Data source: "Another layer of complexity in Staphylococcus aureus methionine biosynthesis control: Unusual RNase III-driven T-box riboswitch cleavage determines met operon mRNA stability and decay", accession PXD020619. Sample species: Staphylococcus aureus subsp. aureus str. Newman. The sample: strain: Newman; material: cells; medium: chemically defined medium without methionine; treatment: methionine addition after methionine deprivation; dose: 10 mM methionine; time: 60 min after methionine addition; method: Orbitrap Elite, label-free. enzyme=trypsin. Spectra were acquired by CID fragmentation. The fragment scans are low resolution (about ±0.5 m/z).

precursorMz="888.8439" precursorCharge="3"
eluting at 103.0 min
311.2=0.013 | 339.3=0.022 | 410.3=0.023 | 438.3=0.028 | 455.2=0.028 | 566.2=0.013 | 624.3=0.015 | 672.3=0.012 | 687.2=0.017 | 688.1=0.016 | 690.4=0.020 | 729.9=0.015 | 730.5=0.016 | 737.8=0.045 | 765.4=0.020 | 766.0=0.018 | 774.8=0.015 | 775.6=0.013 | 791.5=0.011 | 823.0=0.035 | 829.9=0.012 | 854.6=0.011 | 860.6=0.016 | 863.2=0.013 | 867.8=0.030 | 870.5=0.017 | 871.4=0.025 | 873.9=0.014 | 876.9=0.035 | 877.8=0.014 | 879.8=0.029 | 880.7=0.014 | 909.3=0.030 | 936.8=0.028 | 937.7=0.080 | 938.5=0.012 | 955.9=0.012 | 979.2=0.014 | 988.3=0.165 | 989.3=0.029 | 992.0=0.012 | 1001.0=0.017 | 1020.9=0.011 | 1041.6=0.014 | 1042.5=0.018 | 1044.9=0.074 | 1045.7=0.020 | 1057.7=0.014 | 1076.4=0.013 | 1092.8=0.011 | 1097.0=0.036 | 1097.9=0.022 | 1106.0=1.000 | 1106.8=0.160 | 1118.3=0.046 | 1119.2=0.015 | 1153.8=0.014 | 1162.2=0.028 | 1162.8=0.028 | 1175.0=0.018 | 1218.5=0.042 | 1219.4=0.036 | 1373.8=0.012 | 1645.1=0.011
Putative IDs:
  VGNALPLQNIPVGTVVHNIELK[Carbamidomethyl]PGK (prob. 15%)
  VGNALPLQNIPVGTVVHNIE[Carbamidomethyl]LKPGK (prob. 10%)
  VGNALPLQNIPVGTVVH[Carbamidomethyl]NIELKPGK (prob. 10%)
  anything else (prob. 65%)
Measured neutral mass: 2663.510 Da
Identified fragments (first sequence):
- y15 2+, 823.0
- y16 2+, 879.8
- y17 2+, 936.8
- y20 2+, 1106.0
- y21 2+, 1162.2
- b5, 455.2
- b5-NH3, 438.3